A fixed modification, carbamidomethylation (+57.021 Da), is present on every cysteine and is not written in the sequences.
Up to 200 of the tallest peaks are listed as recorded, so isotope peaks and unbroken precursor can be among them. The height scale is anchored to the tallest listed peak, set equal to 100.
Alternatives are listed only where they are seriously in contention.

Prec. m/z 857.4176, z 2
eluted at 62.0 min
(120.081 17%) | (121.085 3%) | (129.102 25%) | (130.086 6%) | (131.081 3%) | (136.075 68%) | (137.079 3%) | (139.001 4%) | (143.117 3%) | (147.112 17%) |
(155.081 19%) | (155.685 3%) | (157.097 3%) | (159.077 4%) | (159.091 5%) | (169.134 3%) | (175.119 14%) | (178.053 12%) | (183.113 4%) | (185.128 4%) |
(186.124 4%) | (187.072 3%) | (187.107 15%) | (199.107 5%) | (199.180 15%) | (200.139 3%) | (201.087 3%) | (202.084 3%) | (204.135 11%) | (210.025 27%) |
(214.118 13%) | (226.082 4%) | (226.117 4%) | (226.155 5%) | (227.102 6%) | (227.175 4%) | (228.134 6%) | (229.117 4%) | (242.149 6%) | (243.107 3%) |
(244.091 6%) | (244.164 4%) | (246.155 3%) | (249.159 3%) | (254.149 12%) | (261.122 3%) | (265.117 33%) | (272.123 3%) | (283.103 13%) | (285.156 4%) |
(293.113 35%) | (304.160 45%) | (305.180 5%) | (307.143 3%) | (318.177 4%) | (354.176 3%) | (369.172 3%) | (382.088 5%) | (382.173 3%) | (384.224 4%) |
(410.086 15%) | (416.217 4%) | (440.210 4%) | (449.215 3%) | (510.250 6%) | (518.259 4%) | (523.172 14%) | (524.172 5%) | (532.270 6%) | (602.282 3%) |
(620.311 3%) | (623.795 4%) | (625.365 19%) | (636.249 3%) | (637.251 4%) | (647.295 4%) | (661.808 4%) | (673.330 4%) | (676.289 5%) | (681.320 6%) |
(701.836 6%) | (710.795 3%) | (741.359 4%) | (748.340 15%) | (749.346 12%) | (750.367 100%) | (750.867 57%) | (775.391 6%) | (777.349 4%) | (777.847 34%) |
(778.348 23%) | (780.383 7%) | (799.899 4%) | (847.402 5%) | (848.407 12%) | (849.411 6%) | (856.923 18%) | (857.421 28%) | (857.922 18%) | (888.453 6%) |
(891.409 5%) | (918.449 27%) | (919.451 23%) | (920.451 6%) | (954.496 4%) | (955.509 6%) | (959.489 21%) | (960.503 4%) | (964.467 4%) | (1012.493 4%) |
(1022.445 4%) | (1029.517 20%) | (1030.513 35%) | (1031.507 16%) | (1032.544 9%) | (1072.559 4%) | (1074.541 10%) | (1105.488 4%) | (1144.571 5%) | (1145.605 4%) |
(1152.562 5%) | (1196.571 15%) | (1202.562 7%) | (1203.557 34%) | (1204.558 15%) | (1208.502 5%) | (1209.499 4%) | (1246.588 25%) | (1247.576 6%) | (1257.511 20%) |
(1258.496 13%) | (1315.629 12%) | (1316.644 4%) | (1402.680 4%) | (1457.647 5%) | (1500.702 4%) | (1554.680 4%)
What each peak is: y1 175.119, a2 187.107, GVG internal 214.118, VPG internal 254.149, VGD internal 272.123, y2 304.160, b4 369.172, y4 532.270, y11^2+ 623.795, y5 647.295, y12^2+ 673.330, y13^2+ 701.836, y14-H2O^2+ 741.359, y14^2+ 750.367, y14^2+ M+1 750.867, y6 775.391, y15^2+ 799.899, p-H2O^2+ 848.407, y9 1074.541, y11 1246.588, y13 1402.680
Proposed sequence: DVPGVGDDALKDLDER
Estimated confidence: 99%
Not ruled out: none
Stretches of unproven order: G6-D7, D8-L10, L13-D14

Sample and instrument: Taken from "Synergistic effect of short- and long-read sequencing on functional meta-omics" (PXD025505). Conditions of this sample: organism: human gut metagenome; material: feces; clinical group: healthy; extract: protein fraction from sequential DNA/RNA/protein extraction, in-gel tryptic digest. Proteolytic enzyme: trypsin. Instrument = Q Exactive HF.